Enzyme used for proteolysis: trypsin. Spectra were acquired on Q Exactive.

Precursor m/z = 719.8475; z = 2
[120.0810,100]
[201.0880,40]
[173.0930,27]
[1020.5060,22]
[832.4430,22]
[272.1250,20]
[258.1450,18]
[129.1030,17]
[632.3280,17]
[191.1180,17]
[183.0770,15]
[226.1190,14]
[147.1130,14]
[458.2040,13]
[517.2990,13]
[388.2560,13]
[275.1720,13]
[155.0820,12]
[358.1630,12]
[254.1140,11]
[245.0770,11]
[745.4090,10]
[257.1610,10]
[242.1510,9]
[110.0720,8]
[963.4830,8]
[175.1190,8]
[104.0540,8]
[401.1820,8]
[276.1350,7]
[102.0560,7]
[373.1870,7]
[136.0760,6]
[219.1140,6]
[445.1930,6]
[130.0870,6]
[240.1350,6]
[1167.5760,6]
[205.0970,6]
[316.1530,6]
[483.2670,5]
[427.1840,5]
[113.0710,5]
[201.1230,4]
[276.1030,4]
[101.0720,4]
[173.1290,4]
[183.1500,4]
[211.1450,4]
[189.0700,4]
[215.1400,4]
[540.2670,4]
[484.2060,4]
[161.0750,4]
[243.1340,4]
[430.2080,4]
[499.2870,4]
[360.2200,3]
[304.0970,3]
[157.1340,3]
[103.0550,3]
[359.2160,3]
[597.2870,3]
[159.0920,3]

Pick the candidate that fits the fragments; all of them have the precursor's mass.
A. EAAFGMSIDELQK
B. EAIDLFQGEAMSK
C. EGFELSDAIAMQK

A = EAAFGMSIDELQK. b and y ions that find a matching peak: 12 for A, 2 for B and 2 for C.

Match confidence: firm
Peaks accounted for:
immonium Q 101.0720
a1 102.0560
immonium M 104.0540
immonium F 120.0810
y1-H2O 129.1030
y1-NH3 130.0870
y1 147.1130
internal GM-CO 161.0750
a2 173.0930
internal SI-CO 173.1290
b2-H2O 183.0770
internal GM 189.0700
internal AF-CO 191.1180
b2 201.0880
internal SI 201.1230
internal FG 205.0970
internal EL-CO 215.1400
internal AF 219.1140
internal LQ 242.1510
internal EL 243.1340
internal DE 245.0770
b3-H2O 254.1140
y2-H2O 257.1610
y2-NH3 258.1450
b3 272.1250
y2 275.1720
internal GMS 276.1030
internal AFG 276.1350
internal SID 316.1530
internal IDE 358.1630
y3 388.2560
b4-H2O 401.1820
internal SIDE 445.1930
b5-H2O 458.2040
y4-H2O 499.2870
y4 517.2990
y5 632.3280
y6 745.4090
y7 832.4430
y8 963.4830
y9 1020.5060
y10 1167.5760